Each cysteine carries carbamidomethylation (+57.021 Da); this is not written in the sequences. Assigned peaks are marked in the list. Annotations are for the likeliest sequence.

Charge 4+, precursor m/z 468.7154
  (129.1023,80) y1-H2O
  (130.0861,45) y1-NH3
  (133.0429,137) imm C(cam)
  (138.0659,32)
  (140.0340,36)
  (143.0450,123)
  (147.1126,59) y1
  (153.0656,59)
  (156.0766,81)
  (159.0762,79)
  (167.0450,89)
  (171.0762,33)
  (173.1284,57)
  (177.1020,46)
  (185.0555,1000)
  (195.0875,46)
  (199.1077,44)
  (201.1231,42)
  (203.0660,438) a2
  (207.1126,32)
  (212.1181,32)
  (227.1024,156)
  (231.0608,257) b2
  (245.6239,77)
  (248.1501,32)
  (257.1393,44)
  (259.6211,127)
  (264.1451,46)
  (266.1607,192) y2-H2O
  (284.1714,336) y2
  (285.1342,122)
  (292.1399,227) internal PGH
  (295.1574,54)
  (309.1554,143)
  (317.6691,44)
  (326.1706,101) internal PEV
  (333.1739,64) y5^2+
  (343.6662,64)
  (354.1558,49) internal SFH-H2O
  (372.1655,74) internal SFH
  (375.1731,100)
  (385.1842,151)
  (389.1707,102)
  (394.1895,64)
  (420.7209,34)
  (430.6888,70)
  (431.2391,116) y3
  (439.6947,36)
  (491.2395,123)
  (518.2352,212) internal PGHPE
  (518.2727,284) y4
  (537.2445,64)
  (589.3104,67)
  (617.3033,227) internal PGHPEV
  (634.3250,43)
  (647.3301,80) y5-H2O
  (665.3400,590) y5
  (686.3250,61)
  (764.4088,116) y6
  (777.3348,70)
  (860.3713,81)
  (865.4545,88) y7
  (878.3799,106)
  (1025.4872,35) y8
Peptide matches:
- DDPGHPEVCTVFSFHK, probability 99%
Mods: only the fixed ones
Elemental formula: C83H118N22O26S
Theoretical neutral mass: 1870.8308 Da
Precursor mass error: +0.9 ppm
Explained intensity: 49%
Bonds covered: 9 of 15
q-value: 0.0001
From protein: Tryptophan--tRNA ligase (trpS, A3DD92)
Location: 230-245
Organism: Acetivibrio thermocellus
Neutral mass: 1870.832 Da
Residues whose order the peaks leave open: P3-V8

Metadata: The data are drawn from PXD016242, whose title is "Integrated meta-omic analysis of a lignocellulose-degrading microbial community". Recorded for this sample: organism: SEM1b microbial consortium (Ruminiclostridium thermocellum, Coprothermobacter proteolyticus, Methanothermobacter thermautotrophicus and others); material: cells from culture; medium: spruce cellulose medium; time: 13 h. For digestion, trypsin was used. Fragment spectra were generated by HCD and measured on Q Exactive.